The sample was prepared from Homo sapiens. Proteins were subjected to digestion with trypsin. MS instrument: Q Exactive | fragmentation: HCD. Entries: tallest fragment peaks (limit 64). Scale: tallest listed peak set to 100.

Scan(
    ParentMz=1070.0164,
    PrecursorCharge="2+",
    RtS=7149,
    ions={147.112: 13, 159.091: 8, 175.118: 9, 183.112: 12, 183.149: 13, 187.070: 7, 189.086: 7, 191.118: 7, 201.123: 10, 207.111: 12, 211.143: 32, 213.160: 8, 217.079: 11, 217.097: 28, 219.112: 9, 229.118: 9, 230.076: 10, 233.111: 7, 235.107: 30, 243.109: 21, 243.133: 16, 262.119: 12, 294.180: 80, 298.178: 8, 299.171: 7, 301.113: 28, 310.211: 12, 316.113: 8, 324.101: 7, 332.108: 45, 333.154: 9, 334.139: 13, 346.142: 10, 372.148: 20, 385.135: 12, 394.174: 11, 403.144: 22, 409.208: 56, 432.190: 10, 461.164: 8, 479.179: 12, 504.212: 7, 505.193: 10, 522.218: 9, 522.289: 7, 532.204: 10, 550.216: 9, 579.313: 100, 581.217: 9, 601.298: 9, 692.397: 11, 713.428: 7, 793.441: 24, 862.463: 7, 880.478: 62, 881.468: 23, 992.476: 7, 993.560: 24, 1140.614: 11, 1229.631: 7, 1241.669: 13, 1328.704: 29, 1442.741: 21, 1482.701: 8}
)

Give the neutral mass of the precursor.
2138.018 Da, obtained as 2 × (m/z − 1.00728).

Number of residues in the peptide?
19 residues.

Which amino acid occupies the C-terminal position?
Lysine (K)

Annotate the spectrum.
579.313 [y5], 294.180 [y2], 880.478 [y8], 409.208 [y3], 332.108 [internal SED], 235.107 [b2], 1328.704 [y12], 217.097 [b2-18], 793.441 [y7], 993.560 [y9], 403.144 [internal SEDA], 1442.741 [y13], 147.112 [y1], 1241.669 [y11], 334.139 [internal DAF], 479.179 [b4], 207.111 [a2], 183.112 [internal IS-18], 262.119 [internal FN], 692.397 [y6], 1140.614 [y10], 217.079 [internal SE], 532.204 [b5-18], 346.142 [b3-18], 201.123 [internal IS], 219.112 [internal AF], 333.154 [internal AFN], 550.216 [b5], 522.218 [a5], 229.118 [internal ID], 461.164 [b4-18], 316.113 [internal EDA], 522.289 [y4], 862.463 [y8-18], 189.086 [internal ST], 191.118 [internal AF-28], 187.070 [internal DA]

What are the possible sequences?
FSEDAFNSTFISTIGIDFK (confidence 0.99)

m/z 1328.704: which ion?
m/z: 1328.704 | Ion: y12 | Description: the last 12 residues (STFISTIGIDFK), charge 1+